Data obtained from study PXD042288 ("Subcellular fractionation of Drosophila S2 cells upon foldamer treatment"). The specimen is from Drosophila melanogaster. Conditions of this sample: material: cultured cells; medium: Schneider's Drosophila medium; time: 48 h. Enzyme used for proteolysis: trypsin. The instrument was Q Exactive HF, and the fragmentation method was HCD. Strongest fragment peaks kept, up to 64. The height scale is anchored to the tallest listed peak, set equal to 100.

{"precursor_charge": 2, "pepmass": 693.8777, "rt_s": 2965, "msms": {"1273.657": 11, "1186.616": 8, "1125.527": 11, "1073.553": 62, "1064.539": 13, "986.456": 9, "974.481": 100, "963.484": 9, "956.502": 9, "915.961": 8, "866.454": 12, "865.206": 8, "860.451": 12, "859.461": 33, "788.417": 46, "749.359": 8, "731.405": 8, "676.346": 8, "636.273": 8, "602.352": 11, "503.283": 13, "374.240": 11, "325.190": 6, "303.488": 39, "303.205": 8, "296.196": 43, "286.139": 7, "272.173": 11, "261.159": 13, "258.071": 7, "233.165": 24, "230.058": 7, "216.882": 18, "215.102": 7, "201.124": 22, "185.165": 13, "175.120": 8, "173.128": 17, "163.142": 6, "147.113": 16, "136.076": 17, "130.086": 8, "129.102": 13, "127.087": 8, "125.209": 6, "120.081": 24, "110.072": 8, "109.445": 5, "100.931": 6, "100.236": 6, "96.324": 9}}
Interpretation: LSIVDAGEVEAGVK
Confidence in the match: 99%
Formula: C60H103N15O22; Calculated monoisotopic mass: 1385.7402 Da; Mass error: +0.5 ppm; Explained intensity: 55%; Bond coverage: 11 of 13; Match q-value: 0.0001; Organism: Drosophila melanogaster; Order not shown by the fragments: G7-E8, G12-V13
Peak identities:
mz,ion
129.102,y(1)-H2O
130.086,y(1)-NH3
147.113,y(1)
173.128,a(2)
201.124,b(2)
215.102,int(VD)
286.139,int(VDA)
296.196,b(3)-H2O
303.205,y(3)
374.240,y(4)
503.283,y(5)
602.352,y(6)
788.417,y(8)
859.461,y(9)
866.454,b(9)-H2O
974.481,y(10)
1073.553,y(11)
1273.657,y(13)